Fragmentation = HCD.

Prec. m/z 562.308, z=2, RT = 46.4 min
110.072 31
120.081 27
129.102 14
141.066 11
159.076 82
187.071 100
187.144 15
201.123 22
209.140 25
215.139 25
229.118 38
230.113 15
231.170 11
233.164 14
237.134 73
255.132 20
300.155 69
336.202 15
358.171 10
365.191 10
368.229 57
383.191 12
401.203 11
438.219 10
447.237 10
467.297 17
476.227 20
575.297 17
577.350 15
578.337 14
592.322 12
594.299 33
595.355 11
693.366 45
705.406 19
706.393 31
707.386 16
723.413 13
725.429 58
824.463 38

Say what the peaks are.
{"187.071": "b2", "159.076": "a2", "237.134": "int(VH)", "300.155": "b3", "368.229": "y3", "824.463": "y7", "706.393": "y6-NH3", "110.072": "imm. H", "215.139": "int(LT)", "209.140": "int(VH-CO)", "467.297": "y4", "187.144": "int(LT-CO)", "336.202": "int(VHV)", "230.113": "int(TQ)", "723.413": "y6", "383.191": "b4-H2O", "401.203": "b4", "595.355": "y5", "231.170": "y2", "358.171": "int(TQQ)", "438.219": "b8-H2O++", "365.191": "int(QVH)"}

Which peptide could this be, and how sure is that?
1. DALTQQVHVL (prob. 99%)

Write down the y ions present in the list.
y2, y3, y4, y5, y6 and y7.